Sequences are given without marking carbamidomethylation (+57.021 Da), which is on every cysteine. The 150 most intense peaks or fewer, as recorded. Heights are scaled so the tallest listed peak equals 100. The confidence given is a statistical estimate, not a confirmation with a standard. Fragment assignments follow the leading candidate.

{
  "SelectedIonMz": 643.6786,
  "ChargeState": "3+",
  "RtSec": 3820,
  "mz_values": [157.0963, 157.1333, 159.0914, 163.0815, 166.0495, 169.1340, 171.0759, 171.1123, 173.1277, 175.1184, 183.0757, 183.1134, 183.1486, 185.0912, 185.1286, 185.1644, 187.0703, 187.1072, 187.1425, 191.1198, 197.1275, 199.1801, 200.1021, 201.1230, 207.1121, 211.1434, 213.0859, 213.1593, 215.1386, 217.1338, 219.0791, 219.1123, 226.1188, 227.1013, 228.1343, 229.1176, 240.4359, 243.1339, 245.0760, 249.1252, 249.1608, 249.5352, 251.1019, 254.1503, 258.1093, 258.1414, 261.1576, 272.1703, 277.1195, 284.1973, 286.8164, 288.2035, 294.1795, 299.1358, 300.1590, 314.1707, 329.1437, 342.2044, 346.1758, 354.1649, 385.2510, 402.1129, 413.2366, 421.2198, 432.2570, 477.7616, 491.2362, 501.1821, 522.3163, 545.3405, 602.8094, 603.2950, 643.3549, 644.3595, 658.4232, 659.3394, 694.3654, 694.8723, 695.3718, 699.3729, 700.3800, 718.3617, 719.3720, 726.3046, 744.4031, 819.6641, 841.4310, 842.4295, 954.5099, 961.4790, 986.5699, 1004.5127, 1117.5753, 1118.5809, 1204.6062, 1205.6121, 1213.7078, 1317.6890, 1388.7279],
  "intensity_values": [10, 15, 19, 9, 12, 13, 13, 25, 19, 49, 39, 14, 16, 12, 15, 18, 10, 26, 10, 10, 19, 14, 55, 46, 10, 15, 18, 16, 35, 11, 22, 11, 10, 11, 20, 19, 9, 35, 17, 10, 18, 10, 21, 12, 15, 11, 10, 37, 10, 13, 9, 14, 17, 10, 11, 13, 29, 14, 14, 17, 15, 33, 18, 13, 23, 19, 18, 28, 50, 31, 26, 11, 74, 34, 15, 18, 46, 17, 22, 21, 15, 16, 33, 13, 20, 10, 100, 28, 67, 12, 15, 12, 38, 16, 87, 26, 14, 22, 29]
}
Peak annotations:
  175.1184 y1 +R
  272.1703 y2 +P
  385.2510 y3 +L
  522.3163 y4 +H
  694.3654 y6 +GD
  841.4310 y7 +F
  421.2198 y7^2
  954.5099 y8 +L
  477.7616 y8^2
  1117.5753 y9 +Y
  1204.6062 y10 +S
  602.8094 y10^2
  1317.6890 y11 +L
  659.3394 y11^2
  1388.7279 y12 +A
  744.4031 y13^2 +V
  200.1021 b2 +AQ
  329.1437 b3 +E
  183.0757 b2-17
  284.1973 int. LVA
  413.2366 int. ELVA
  695.3718 y6 M+1
  842.4295 y7 M+1
  1118.5809 y9 M+1
  1205.6121 y10 M+1
Assignment: AQELVALSYLFGDHLPR (confidence 99%)
Mods: none
Theoretical neutral mass: 1928.0156 Da
Explained intensity: 41%
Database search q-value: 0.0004
Measured neutral mass: 1928.014 Da

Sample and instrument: Metaproteomic survey of the coral holobiont in nine reef-building coral species sampled as apparently healthy colonies or colonies with Stony Coral Tissue Loss Disease (SCTLD), to find molecular traits of disease progression shared across species. The runs here cover six species. The sample: organism: Dichocoenia stokesii; material: coral nubbin (tissue with skeleton). Cleavage enzyme: trypsin. The mass spectrometer used for acquisition was Orbitrap Fusion Lumos.